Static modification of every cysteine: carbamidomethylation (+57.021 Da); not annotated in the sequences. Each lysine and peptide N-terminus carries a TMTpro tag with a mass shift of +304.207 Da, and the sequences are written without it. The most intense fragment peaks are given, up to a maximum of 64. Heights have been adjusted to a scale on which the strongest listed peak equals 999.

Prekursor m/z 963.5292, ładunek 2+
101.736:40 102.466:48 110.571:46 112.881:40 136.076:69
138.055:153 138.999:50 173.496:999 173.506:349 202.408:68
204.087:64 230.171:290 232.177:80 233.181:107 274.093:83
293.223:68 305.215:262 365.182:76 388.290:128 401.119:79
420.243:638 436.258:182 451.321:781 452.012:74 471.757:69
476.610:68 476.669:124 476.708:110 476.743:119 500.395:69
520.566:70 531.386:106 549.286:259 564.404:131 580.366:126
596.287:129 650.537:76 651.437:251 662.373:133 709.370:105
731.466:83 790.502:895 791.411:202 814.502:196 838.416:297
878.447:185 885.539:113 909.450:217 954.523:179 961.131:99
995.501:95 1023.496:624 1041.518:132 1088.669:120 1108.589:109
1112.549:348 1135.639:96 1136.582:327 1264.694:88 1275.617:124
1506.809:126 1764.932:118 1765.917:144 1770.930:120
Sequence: MCLEANIPLEK (0.90)
PTMs: only the fixed ones
Formula: C72[13C]14H146N16[15N]4O24S2
Theoretical neutral mass: 1925.0611 Da
Mass error: -9.0 ppm
Bonds covered: 9 of 10
Taxon: Mus musculus
Annotated peaks: y(1) 451.321, y(2) 580.366, y(4) 790.502, y(7) 1088.669, b(1) 436.258, b(2) 596.287, b(3) 709.370, b(4) 838.416, b(5) 909.450, b(6) 1023.496, b(7) 1136.582, a(6) 995.501, a(7) 1108.589, whole tag 305.215

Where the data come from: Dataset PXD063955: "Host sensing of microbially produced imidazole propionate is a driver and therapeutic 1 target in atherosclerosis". This sample is of Mus musculus origin. Peptides were produced with trypsin as the protease. Run on Orbitrap Fusion, fragmented with HCD.